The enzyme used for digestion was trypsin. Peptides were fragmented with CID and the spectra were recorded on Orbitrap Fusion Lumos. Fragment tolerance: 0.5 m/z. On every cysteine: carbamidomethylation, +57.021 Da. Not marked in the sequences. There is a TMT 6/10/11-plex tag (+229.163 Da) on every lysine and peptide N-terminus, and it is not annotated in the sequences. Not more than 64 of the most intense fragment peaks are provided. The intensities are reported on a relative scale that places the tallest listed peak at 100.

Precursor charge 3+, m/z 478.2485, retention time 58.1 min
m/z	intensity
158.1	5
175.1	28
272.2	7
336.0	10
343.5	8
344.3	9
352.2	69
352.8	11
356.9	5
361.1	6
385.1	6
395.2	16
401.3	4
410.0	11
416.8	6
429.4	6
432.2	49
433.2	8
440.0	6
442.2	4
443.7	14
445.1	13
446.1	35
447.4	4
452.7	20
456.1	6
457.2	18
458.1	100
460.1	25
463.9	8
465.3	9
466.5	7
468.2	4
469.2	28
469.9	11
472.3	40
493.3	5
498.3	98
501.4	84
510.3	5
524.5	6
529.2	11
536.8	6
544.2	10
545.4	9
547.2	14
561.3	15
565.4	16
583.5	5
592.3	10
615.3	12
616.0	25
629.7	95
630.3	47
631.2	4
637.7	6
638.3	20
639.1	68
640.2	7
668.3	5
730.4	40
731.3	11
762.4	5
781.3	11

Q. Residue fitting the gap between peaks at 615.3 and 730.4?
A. Subtraction gives 115.1, which matches the residue mass of aspartate (D) (115.0).

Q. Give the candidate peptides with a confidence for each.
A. NLSADRDAGER
Match confidence: 0.99

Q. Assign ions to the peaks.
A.
175.1	y1
361.1	y3
432.2	y4
547.2	y5
352.2	y6++
410.0	y7++
445.1	y8++
344.3	b1
457.2	b2
544.2	b3
615.3	b4
730.4	b5
443.7	b6++
501.4	b7++
565.4	b9++
629.7	b10++
158.1	y1-NH3
529.2	y5-H2O
472.3	p-H2O+++
433.2	y4 isotope
731.3	b5 isotope

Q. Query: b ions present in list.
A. b1, b2, b3, b4, b5, b6, b7, b9 and b10.

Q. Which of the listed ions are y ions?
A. y1, y3, y4, y5, y6, y7 and y8.

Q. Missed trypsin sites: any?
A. The sequence shows 1: after R6.

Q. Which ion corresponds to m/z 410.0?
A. The annotation at m/z 410.0 is y7++, which stands for the last 7 residues (DRDAGER), charge 2+.